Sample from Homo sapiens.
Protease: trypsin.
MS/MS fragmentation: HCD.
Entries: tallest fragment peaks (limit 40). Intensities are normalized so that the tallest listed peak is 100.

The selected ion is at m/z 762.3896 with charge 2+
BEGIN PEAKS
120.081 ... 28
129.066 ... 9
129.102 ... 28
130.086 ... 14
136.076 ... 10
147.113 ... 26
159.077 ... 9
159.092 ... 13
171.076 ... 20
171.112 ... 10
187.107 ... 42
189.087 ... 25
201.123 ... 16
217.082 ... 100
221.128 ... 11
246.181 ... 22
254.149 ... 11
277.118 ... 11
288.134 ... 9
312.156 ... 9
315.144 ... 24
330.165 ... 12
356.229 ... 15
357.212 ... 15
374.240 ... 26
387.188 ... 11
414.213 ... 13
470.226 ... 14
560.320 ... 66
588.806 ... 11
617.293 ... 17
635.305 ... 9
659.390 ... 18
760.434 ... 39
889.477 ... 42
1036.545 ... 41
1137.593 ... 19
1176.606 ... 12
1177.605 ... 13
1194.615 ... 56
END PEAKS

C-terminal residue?
Lysine [K].

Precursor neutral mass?
1522.765 Da, from (m/z − 1.00728) × 2.

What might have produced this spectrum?
1. TDIGTFETVWQVK (prob. 99%)

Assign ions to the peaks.
- immonium F, 120.081
- y1-H2O, 129.102
- y1-NH3, 130.086
- y1, 147.113
- internal GT, 159.077
- immonium W, 159.092
- internal IG, 171.112
- a2, 189.087
- internal TV, 201.123
- b2, 217.082
- y2, 246.181
- internal FE, 277.118
- b3-H2O, 312.156
- internal WQ, 315.144
- b3, 330.165
- y3-H2O, 356.229
- y3-NH3, 357.212
- y3, 374.240
- b4, 387.188
- internal VWQ, 414.213
- b5-H2O, 470.226
- y4, 560.320
- y10-H2O²⁺, 588.806
- b6-H2O, 617.293
- b6, 635.305
- y5, 659.390
- y6, 760.434
- y7, 889.477
- y8, 1036.545
- y9, 1137.593
- y10-H2O, 1176.606
- y10-H2O iso1, 1177.605
- y10, 1194.615

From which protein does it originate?
CB1 cannabinoid receptor-interacting protein 1 (CNRIP1, Q96F85), residues 112 to 124.

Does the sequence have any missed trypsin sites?
Missed cleavages: none.

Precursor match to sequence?
The theoretical m/z is 762.3907, which gives an error of -1.4 ppm.

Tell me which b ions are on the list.
b2, b3, b4 and b6.